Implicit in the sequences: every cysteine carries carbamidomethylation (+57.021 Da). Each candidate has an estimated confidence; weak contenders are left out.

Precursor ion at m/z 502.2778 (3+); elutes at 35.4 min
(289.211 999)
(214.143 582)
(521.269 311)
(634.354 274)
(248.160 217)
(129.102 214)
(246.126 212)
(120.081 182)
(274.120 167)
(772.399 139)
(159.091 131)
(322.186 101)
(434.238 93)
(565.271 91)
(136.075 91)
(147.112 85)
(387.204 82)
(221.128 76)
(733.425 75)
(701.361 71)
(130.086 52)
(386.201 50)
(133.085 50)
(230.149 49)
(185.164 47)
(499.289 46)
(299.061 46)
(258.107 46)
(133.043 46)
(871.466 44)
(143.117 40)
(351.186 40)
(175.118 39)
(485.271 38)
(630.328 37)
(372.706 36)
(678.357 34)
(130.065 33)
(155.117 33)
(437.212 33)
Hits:
1. CLLKDAAVISWTK (near certain, 99%)
Modified residues: only the fixed ones
Formula: C68H113N17O19S
Matched intensity: 48%
Bonds covered: 10 of 12
Organism: Homo sapiens
Order taken from the database: C1-L2, K4-D5
Annotated peaks: y1-H2O at 129.10 | y1-NH3 at 130.09 | a1 at 133.04 | y1 at 147.11 | imm. W at 159.09 | y2-H2O at 230.15 | a2 at 246.13 | y2 at 248.16 | int DAA at 258.11 | b2 at 274.12 | b6 2+ at 351.19 | int KDAA at 386.20 | b3 at 387.20 | y3 at 434.24 | y4 at 521.27 | b5 at 630.33 | y5 at 634.35 | b6 at 701.36 | y6 at 733.43 | b7 at 772.40 | b8 at 871.47

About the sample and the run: Sample organism: Homo sapiens. Spectra were acquired by HCD fragmentation.